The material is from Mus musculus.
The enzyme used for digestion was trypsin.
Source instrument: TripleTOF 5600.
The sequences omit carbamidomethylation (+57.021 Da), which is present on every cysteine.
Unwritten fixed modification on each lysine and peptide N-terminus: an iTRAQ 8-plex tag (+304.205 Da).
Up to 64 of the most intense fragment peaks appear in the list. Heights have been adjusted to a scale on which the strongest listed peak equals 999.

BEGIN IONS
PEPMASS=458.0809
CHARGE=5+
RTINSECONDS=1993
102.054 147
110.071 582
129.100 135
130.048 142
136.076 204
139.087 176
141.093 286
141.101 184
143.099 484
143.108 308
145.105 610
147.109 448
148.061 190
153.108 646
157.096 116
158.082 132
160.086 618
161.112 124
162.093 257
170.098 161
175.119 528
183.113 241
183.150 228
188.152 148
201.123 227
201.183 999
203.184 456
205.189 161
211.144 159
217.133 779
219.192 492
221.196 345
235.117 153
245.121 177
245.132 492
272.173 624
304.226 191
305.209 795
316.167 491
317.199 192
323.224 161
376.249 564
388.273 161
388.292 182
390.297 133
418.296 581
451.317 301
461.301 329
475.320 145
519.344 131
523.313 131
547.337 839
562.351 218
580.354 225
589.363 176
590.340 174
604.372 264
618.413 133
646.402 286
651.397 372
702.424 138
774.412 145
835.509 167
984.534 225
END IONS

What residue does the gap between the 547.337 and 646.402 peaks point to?
Peak-to-peak difference 99.065; matches valine (V), residue mass 99.068.

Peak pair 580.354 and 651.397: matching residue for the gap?
A difference of 71.043 is observed; it matches alanine (A), residue mass 71.037.

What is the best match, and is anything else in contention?
1. IEVEKPFAIAKE - almost certain

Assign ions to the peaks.
102.054 imm(E)
130.048 y1-H2O
148.061 y1
305.209 tag ion
317.199 y3-H2O++
390.297 a1
418.296 b1
519.344 a2
547.337 b2
562.351 y2-H2O
580.354 y2
604.372 b5++
618.413 a3
646.402 b3
651.397 y3
835.509 y5

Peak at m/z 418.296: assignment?
The signal at m/z 418.296 corresponds to b1, namely the first residue (I), charge 1+.

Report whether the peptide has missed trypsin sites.
1 (after K11).